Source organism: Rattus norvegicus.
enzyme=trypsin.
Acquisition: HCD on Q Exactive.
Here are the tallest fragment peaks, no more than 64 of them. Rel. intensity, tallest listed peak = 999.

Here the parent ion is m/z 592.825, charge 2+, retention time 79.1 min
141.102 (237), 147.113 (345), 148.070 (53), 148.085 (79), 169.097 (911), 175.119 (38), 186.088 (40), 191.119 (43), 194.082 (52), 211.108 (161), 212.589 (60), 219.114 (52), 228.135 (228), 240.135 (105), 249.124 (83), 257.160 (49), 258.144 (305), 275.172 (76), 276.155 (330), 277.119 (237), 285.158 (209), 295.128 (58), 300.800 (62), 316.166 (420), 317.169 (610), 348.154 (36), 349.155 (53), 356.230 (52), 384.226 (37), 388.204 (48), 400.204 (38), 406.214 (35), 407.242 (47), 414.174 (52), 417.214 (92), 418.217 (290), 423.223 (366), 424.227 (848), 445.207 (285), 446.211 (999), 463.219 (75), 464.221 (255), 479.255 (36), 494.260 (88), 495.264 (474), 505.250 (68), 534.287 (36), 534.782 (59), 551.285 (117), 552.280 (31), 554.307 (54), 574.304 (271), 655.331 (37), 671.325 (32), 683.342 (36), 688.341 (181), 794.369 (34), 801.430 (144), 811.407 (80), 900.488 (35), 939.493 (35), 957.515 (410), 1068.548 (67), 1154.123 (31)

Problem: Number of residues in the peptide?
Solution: It contains 10 residues.

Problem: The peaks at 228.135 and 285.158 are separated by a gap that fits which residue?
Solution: Measured gap 57.023 versus residue mass 57.021: a match to glycine (G).

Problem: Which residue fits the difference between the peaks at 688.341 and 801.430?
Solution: The gap comes to 113.089. The residue that fits is leucine or isoleucine (L/I), residue mass 113.084.

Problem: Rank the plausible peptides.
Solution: VQGVIHFEQK
Match probability: 0.99

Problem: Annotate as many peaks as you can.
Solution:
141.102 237 n/a
147.113 345 y1
148.070 53 n/a
148.085 79 n/a
169.097 911 n/a
175.119 38 n/a
186.088 40 n/a
191.119 43 n/a
194.082 52 n/a
211.108 161 b2-NH3
212.589 60 n/a
219.114 52 n/a
228.135 228 b2
240.135 105 n/a
249.124 83 n/a
257.160 49 a3
258.144 305 y2-NH3
275.172 76 y2
276.155 330 n/a
277.119 237 n/a
285.158 209 b3
295.128 58 n/a
300.800 62 n/a
316.166 420 n/a
317.169 610 n/a
348.154 36 n/a
349.155 53 n/a
356.230 52 a4
384.226 37 b4
388.204 48 n/a
400.204 38 n/a
406.214 35 n/a
407.242 47 internal GVIH
414.174 52 n/a
417.214 92 n/a
418.217 290 n/a
423.223 366 n/a
424.227 848 n/a
445.207 285 n/a
446.211 999 n/a
463.219 75 n/a
464.221 255 n/a
479.255 36 y8(2+)
494.260 88 n/a
495.264 474 n/a
505.250 68 n/a
534.287 36 y9-H2O(2+)
534.782 59 y9-NH3(2+)
551.285 117 y4
552.280 31 n/a
554.307 54 n/a
574.304 271 n/a
655.331 37 n/a
671.325 32 y5-NH3
683.342 36 n/a
688.341 181 y5
794.369 34 n/a
801.430 144 y6
811.407 80 n/a
900.488 35 y7
939.493 35 y8-H2O
957.515 410 y8
1068.548 67 y9-NH3
1154.123 31 n/a